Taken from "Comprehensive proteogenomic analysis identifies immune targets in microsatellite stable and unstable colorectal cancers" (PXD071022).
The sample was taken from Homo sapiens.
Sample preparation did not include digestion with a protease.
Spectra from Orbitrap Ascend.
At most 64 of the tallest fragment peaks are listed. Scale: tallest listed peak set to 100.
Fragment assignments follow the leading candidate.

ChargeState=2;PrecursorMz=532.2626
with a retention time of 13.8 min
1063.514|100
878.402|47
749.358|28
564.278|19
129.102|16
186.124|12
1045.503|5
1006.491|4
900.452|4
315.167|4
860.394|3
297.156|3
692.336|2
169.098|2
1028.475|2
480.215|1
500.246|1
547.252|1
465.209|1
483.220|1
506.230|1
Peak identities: {"y4": 564.278, "y5 +Q": 692.336, "y6 +G": 749.358, "y7 +E": 878.402, "y8 +K": 1006.491, "b2 +GK": 186.124, "b3 +E": 315.167, "b5 +GQ": 500.246, "y4-NH3": 547.252, "y7-H2O": 860.394, "b2-NH3": 169.098, "b3-H2O": 297.156, "b5-NH3": 483.220, "parent": 1063.514}
Sequences that fit:
- GKEGQPREY	firm, 99%
Modified residues: none
Formula: C45H70N14O16
Calculated monoisotopic mass: 1062.5094 Da
Precursor mass error: +1.2 ppm
Explained intensity: 88%
Cleavages seen: 5 of 8
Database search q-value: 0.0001
Measured neutral mass: 1062.511 Da